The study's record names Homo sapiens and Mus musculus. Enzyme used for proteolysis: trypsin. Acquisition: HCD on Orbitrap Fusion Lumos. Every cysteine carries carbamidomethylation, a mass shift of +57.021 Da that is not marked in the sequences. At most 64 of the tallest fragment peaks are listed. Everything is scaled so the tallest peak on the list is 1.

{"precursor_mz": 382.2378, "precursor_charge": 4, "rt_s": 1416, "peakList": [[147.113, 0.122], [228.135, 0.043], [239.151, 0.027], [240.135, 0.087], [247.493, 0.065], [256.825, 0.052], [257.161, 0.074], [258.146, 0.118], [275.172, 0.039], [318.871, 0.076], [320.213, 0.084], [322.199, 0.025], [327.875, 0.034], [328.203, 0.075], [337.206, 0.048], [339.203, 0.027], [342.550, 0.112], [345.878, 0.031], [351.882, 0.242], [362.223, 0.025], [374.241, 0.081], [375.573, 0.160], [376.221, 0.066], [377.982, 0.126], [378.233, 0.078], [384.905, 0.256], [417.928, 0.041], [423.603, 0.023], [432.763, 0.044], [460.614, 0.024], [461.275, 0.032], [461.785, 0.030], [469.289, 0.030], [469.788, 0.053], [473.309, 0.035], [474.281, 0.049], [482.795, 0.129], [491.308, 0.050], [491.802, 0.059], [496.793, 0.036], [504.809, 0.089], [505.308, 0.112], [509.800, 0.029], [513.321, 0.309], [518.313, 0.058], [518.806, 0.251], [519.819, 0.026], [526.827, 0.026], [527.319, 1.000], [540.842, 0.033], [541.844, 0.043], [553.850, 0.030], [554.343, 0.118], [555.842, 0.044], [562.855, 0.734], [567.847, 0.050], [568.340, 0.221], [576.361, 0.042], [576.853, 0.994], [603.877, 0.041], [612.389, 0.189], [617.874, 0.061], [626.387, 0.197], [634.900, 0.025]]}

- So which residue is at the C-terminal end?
  It is lysine (K).

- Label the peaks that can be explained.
  147.113 y1 | 275.172 y2 | 374.241 y3 | 473.309 y4 | 320.213 b5++ | 256.825 b6+++ | 491.802 b8++ | 328.203 b8+++ | 527.319 b9++ | 351.882 b9+++ | 576.853 b10++ | 384.905 b10+++ | 626.387 b11++ | 417.928 b11+++ | 460.614 b12+++ | 257.161 y2-H2O | 258.146 y2-NH3 | 376.221 b6-NH3++ | 432.763 b7-NH3++ | 482.795 b8-H2O++ | 518.313 b9-H2O++ | 518.806 b9-NH3++ | 567.847 b10-H2O++ | 568.340 b10-NH3++ | 617.874 b11-NH3++ | 377.982 precursor-NH3++++ | 228.135 int(VQ) | 378.233 precursor-NH3++++ M+1

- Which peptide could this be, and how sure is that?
  GRRIRELTAVVQK
Estimated confidence: confident, 99%

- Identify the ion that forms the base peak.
  Identity of m/z 527.319: b9++ - the first 9 residues (GRRIRELTA), charge 2+.